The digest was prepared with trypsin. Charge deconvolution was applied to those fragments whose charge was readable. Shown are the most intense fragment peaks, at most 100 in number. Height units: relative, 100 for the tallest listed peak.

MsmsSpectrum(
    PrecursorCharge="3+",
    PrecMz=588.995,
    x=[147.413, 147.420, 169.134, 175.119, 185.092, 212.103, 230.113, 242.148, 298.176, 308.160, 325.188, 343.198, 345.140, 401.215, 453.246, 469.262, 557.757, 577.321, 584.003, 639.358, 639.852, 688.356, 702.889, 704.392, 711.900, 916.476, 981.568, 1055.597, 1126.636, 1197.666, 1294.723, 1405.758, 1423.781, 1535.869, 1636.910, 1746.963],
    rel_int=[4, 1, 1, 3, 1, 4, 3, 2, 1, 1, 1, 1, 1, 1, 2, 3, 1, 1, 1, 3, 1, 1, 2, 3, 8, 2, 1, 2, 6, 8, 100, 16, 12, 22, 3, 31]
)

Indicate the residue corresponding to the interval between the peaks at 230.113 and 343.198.
Delta = 113.085; match: leucine or isoleucine (L/I) (residue mass 113.084).

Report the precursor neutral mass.
The m/z less the proton mass (1.00728), all multiplied by 3, is 1763.963 Da.

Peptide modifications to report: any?
No modifications to list.

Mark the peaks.
y1	175.119
y3	401.215
y9	1055.597
y10	1126.636
y11	1197.666
y12	1294.723
y13^2	711.900
y14	1535.869
y15	1636.910
b2	230.113
b3	343.198
y13-NH3	1405.758
y13-H2O^2	702.889
b2-H2O	212.103
b3-H2O	325.188
b4-H2O	453.246
internal IQ	242.148

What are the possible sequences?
{"QTIQPAAAVTNLRPER": "almost certain"}

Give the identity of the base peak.
The peak at m/z 1294.723 is the ion y12, which here means the last 12 residues (PAAAVTNLRPER), charge 1+.

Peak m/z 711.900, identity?
It is y13^2 at m/z 711.900: the last 13 residues (QPAAAVTNLRPER), charge 2+.

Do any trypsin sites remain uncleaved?
No.